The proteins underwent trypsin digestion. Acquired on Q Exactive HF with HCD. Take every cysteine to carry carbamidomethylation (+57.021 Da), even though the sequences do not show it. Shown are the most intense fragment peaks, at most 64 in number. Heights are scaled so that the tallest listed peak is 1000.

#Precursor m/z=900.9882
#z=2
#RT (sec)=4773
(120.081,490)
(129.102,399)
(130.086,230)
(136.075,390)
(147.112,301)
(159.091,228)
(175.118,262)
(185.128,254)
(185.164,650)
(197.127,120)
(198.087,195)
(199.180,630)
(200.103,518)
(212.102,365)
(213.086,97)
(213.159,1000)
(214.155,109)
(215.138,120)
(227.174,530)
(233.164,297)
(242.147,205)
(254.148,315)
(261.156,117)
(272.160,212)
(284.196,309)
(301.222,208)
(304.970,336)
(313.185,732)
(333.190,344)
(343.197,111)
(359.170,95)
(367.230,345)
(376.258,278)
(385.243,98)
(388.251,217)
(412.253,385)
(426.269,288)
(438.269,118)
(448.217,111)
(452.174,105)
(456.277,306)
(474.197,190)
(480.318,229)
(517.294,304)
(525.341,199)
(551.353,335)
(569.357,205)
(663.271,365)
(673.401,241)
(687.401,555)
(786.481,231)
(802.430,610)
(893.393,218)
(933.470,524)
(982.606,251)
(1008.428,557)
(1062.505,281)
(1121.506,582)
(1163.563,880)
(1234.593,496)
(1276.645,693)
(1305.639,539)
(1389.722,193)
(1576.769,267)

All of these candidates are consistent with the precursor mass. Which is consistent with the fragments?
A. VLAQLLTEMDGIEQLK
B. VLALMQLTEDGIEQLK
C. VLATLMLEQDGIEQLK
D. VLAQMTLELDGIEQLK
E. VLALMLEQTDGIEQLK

A fits best.

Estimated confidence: 99%
Assignments: 129.102: y1-H2O; 130.086: y1-NH3; 147.112: y1; 185.164: a2; 213.159: b2; 284.196: b3; 313.185: int. LAQ; 388.251: y3; 412.253: b4; 426.269: int. LAQL; 456.277: int. QLLT; 517.294: y4; 525.341: b5; 687.401: y6; 802.430: y7; 933.470: y8; 1062.505: y9; 1163.563: y10; 1276.645: y11; 1389.722: y12
Likely interfering peptide: ILGTLALIDQSETDWK, 2+, precursor 901.98. Ions: 227.174: b2; 333.190: y2; 385.243: b4; 448.217: y3; 893.393: y7; 1008.428: y8; 1121.506: y9; 1234.593: y10; 1576.769: y14